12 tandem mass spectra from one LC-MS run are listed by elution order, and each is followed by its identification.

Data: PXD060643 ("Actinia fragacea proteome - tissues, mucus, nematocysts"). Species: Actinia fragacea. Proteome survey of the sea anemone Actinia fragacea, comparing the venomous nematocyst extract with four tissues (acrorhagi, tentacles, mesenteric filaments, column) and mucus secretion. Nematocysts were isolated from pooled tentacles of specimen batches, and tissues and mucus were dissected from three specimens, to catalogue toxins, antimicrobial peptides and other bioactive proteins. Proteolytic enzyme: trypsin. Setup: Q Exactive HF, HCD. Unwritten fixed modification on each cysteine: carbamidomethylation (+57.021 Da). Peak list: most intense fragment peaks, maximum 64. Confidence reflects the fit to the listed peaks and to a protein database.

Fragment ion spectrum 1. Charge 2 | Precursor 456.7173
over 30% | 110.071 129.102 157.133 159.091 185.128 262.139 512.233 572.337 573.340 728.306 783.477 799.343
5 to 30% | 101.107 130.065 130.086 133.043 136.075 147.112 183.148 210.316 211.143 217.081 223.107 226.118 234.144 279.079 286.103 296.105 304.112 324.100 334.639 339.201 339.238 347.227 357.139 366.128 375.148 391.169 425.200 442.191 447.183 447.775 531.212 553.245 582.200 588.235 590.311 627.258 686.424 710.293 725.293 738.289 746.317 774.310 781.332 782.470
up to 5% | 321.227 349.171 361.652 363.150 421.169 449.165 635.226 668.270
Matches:
* IATDSYDK 0.99
Modifications: none; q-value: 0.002
Marked peaks:
mz,ion
101.107,imm(K)
129.102,y1-H2O
130.086,y1-NH3
136.075,imm(Y)
147.112,y1
157.133,a2
185.128,b2
217.081,internal-TD
262.139,y2
286.103,internal-TDS-H2O
304.112,internal-TDS
366.128,internal-DSY
375.148,internal-ATDS
391.169,y7-H2O++
425.200,y3
512.233,y4
627.258,y5
710.293,y6-H2O
728.306,y6
781.332,y7-H2O
799.343,y7
Likely co-fragmented peptide: KPIPQLSK (2+), giving y2 234.144, b3 339.238, y3 347.227, y5 572.337, y7 782.470

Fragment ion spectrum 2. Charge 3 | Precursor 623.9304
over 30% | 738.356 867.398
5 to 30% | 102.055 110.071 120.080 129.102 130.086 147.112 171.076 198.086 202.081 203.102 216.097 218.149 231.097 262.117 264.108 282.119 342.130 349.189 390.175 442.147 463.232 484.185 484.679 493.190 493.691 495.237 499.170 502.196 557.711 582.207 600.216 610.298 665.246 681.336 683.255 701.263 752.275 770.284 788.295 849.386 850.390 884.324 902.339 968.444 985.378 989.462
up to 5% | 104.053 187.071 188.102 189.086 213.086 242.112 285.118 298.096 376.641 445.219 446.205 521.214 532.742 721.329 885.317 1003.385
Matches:
* GSHCGTTSNTEGAFNMAK 0.99
Modifications: only the fixed ones; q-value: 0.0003; Protein: Uncharacterized protein LOC116308546 (LOC116308546, A0A6P8JEN2)
Marked peaks:
mz,ion
102.055,imm(E)
104.053,imm(M)
110.071,imm(H)
120.080,imm(F)
129.102,y1-H2O
130.086,y1-NH3
147.112,y1
171.076,internal-TS-H2O
187.071,internal-EG
188.102,internal-NT-CO
189.086,internal-TS
198.086,internal-NT-H2O
202.081,internal-SN
203.102,internal-TT
213.086,internal-TE-H2O
216.097,internal-NT
218.149,y2
231.097,internal-TE
262.117,internal-FN
264.108,b3-H2O
282.119,b3
298.096,internal-HC
342.130,b7-H2O++
349.189,y3
390.175,internal-GAFN
442.147,b4
445.219,y4-H2O
446.205,y4-NH3
463.232,y4
493.190,b10-H2O++
493.691,b10-H2O++ iso1
499.170,b5
502.196,b10++
532.742,y10-H2O++
557.711,b11-H2O++
582.207,b6-H2O
600.216,b6
610.298,y5
681.336,y6
683.255,b7-H2O
701.263,b7
721.329,y7-NH3
738.356,y7
770.284,b8-H2O
788.295,b8
849.386,y8-H2O
867.398,y8
884.324,b9-H2O
885.317,b9-NH3
902.339,b9
968.444,y9
985.378,b10-H2O
1003.385,b10

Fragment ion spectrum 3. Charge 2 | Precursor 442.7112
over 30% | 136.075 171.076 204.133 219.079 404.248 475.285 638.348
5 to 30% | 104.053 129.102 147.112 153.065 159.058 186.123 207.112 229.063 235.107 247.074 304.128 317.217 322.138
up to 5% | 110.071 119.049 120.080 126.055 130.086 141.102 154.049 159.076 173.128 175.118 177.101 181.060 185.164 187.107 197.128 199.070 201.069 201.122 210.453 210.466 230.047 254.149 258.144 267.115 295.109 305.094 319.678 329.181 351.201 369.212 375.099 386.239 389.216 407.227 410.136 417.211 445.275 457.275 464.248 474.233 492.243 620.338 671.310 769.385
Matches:
* DMYASLGK 0.99
Modifications: none; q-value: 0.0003; Protein: Myosin regulatory light polypeptide 9-like (LOC116302469, A0A6P8ILE7)
Marked peaks:
mz,ion
104.053,imm(M)
129.102,y1-H2O
130.086,y1-NH3
136.075,imm(Y)
147.112,y1
159.076,internal-AS
173.128,internal-SL-CO
186.123,y2-H2O
187.107,y2-NH3
201.122,internal-SL
204.133,y2
207.112,internal-YA-CO
219.079,a2
229.063,b2-H2O
235.107,internal-YA
247.074,b2
258.144,internal-SLG
267.115,internal-MY-CO
295.109,internal-MY
304.128,internal-YAS-H2O
317.217,y3
319.678,y6++
322.138,internal-YAS
329.181,internal-ASLG
386.239,y4-H2O
404.248,y4
410.136,b3
457.275,y5-H2O
475.285,y5
620.338,y6-H2O
638.348,y6
769.385,y7

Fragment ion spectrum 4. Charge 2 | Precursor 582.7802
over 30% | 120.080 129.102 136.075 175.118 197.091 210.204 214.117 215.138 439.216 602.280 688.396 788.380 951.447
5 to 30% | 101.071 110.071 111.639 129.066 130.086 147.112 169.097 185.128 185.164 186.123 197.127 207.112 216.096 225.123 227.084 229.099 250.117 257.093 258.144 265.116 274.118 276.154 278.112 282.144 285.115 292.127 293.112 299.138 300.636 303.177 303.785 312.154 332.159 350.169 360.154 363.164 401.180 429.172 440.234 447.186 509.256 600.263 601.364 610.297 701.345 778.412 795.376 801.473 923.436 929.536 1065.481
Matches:
* VNYSVYYEK 0.99
Modifications: none; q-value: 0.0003; Protein: Probable caffeoyl-CoA O-methyltransferase 1 (LOC116287643, A0A6P8H3R2)
Marked peaks:
mz,ion
129.102,y1-H2O
130.086,y1-NH3
136.075,imm(Y)
147.112,y1
186.123,a2
197.091,b2-NH3
214.117,b2
258.144,y2-H2O
276.154,y2
332.159,internal-YSV-H2O
350.169,internal-YSV
360.154,b3-NH3
439.216,y3
447.186,b4-NH3
602.280,y4
701.345,y5
788.380,y6
951.447,y7
1065.481,y8

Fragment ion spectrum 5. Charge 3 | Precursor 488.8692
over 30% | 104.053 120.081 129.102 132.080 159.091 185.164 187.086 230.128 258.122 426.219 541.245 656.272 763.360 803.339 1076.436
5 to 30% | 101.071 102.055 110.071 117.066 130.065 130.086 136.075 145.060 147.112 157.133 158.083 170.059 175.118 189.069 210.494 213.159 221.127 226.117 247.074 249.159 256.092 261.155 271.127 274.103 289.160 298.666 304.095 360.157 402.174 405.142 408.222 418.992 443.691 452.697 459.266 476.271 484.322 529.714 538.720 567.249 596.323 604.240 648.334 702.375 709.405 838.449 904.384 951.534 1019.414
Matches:
* AWMGDTFDDHNR 0.99
Modifications: none; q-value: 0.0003; Protein: Peptidyl-glycine alpha-amidating monooxygenase B-like isoform X1 (LOC116290559, A0A6P8HEP5)
Marked peaks:
mz,ion
104.053,imm(M)
110.071,imm(H)
120.081,imm(F)
159.091,imm(W)
175.118,y1
189.069,internal-MG
230.128,a2
256.092,internal-GDT-H2O
258.122,b2
271.127,y4++
274.103,internal-GDT
289.160,y2
304.095,internal-MGD
402.174,y6++
405.142,internal-MGDT
426.219,y3
443.691,y7-H2O++
452.697,y7++
529.714,y9-H2O++
538.720,y9++
541.245,y4
604.240,y10++
656.272,y5
803.339,y6
904.384,y7
1019.414,y8
1076.436,y9

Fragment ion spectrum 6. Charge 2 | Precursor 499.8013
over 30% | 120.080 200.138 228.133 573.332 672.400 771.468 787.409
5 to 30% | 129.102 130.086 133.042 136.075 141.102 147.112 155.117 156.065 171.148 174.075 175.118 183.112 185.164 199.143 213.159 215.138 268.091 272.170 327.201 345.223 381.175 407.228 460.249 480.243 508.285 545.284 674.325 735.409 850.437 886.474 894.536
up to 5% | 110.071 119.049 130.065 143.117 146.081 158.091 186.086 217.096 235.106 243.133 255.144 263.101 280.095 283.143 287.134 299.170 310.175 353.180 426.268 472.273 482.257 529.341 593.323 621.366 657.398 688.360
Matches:
* NIVVLGVER 0.99
Modifications: none; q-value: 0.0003; Protein: Proteasome subunit alpha type (LOC116288513, A0A6P8HEY4)
Marked peaks:
mz,ion
158.091,y1-NH3
171.148,internal-VV-CO
175.118,y1
185.164,internal-IV-CO
199.143,internal-VV
200.138,a2
213.159,internal-IV
228.133,b2
287.134,y2-NH3
310.175,b3-NH3
327.201,b3
426.268,b4
460.249,y4
573.332,y5
672.400,y6
771.468,y7
Likely co-fragmented peptide: FDNLYGIR (2+), giving b2 263.101, y3 345.223, y4 508.285, y5 621.366, y6 735.409, y7 850.437

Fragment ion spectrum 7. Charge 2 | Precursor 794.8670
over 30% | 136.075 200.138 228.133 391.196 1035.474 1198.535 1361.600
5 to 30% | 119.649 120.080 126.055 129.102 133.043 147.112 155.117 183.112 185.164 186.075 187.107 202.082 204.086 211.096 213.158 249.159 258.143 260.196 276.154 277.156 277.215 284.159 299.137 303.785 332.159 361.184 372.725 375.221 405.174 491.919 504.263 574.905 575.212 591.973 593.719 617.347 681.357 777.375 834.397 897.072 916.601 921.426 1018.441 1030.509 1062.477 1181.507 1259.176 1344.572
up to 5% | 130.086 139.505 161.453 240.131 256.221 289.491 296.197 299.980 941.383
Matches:
* NLYYNSGCIEDIK 0.99
Modifications: only the fixed ones; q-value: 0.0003; Protein: Glycine N-methyltransferase (LOC116294365, A0A6P8HN73)
Marked peaks:
mz,ion
129.102,y1-H2O
130.086,y1-NH3
133.043,imm(C(cam))
136.075,imm(Y)
147.112,y1
200.138,a2
202.082,internal-NS
228.133,b2
249.159,internal-LY-CO
260.196,y2
277.156,internal-LY
375.221,y3
391.196,b3
504.263,y4
617.347,y5
777.375,y6
834.397,y7
921.426,y8
1018.441,y9-NH3
1035.474,y9
1181.507,y10-NH3
1198.535,y10
1344.572,y11-NH3
1361.600,y11

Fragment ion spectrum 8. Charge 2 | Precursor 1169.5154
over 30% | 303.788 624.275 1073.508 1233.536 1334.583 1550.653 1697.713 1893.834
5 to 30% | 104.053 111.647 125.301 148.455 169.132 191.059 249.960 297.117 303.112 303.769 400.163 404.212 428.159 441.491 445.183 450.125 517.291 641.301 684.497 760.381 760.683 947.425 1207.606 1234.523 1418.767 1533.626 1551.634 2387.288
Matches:
* AAMGNPVFSETCPSENEIQEK 0.90
Modifications: only the fixed ones; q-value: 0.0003; Protein: Glutathione S-transferase DHAR1, mitochondrial-like (LOC116296503, A0A6P8HYC5)
Marked peaks:
mz,ion
104.053,imm(M)
303.112,internal-MGN
400.163,internal-MGNP
404.212,y3
428.159,b5-NH3
445.183,b5
517.291,y4
624.275,b7-NH3
641.301,b7
760.381,y6
947.425,y16++
1073.508,y9
1233.536,y10
1334.583,y11
1533.626,y13-NH3
1550.653,y13
1697.713,y14
1893.834,y16

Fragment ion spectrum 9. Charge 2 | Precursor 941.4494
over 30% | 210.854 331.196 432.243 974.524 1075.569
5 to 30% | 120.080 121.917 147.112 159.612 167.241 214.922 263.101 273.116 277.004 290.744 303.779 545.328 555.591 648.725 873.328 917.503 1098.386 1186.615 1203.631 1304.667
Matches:
* FDSNNTQTGPFQLTPSK 0.99
Modifications: none; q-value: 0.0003; Protein: Leukocyte elastase inhibitor-like (LOC116293968, A0A6P8HXD8)
Marked peaks:
mz,ion
120.080,imm(F)
147.112,y1
263.101,b2
331.196,y3
432.243,y4
545.328,y5
917.503,y8
974.524,y9
1075.569,y10
1203.631,y11
1304.667,y12

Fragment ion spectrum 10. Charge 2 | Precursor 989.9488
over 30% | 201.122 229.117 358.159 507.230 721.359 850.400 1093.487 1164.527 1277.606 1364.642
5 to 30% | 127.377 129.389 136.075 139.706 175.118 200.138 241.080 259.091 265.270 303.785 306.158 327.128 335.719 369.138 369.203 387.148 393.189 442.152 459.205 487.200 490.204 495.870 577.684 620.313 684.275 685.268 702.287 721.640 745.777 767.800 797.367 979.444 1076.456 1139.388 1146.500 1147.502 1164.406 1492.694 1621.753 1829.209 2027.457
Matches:
* DLEEQSLANEETINSMR 0.99
Modifications: none; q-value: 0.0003; Protein: Myosin heavy chain, striated muscle-like isoform X1 (LOC116299520, A0A6P8IE54)
Marked peaks:
mz,ion
175.118,y1
201.122,a2
229.117,b2
241.080,internal-EE-H2O
259.091,internal-EE
306.158,y2
358.159,b3
369.138,internal-EEQ-H2O
387.148,internal-EEQ
393.189,y3
459.205,a4
487.200,b4
490.204,y4-NH3
507.230,y4
620.313,y5
684.275,b6-H2O
685.268,b6-NH3
702.287,b6
721.359,y6
797.367,b7-H2O
850.400,y7
979.444,y8
1076.456,y9-NH3
1093.487,y9
1147.502,y10-NH3
1164.527,y10
1277.606,y11
1364.642,y12
1492.694,y13
1621.753,y14

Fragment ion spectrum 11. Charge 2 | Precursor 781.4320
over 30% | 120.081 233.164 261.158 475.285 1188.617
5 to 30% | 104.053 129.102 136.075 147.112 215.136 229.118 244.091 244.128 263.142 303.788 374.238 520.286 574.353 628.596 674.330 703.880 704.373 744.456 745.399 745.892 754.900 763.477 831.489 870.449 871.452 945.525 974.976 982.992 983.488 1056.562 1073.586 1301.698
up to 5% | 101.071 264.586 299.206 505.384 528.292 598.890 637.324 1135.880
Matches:
* FIIDQNSGIVTLNK 0.99
Modifications: none; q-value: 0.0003; Protein: Protocadherin-like protein (LOC116305383, A0A6P8IZC5)
Marked peaks:
mz,ion
101.071,imm(Q)
120.081,imm(F)
129.102,y1-H2O
147.112,y1
215.136,internal-TL
229.118,internal-ID
233.164,a2
244.091,internal-DQ
244.128,y2-NH3
261.158,b2
374.238,b3
475.285,y4
528.292,y10-H2O++
574.353,y5
744.456,y7
831.489,y8
945.525,y9
1056.562,y10-NH3
1073.586,y10
1188.617,b11
1301.698,b12

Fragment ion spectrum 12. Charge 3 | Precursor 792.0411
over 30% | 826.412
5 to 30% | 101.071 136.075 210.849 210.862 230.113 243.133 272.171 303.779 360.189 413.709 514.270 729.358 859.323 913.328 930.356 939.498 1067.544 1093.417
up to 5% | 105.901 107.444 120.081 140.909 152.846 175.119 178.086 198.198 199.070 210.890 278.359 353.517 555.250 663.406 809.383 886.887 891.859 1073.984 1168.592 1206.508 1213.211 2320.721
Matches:
* M(ox)NGYYDVAYITQIPSQAGNPR 0.99
Modifications: oxidation on M1; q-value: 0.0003; Protein: LOW QUALITY PROTEIN: scavenger receptor cysteine-rich domain superfamily protein-like (LOC116287676, A0A6P8H440)
Marked peaks:
mz,ion
101.071,imm(Q)
136.075,imm(Y)
175.119,y1
230.113,internal-TQ
272.171,y2
413.709,y8++
514.270,y5
555.250,internal-PSQAGN
729.358,y7
809.383,y8-NH3
826.412,y8
859.323,b7
913.328,b8-NH3
930.356,b8
939.498,y9
1067.544,y10
1093.417,b9
1168.592,y11
1206.508,b10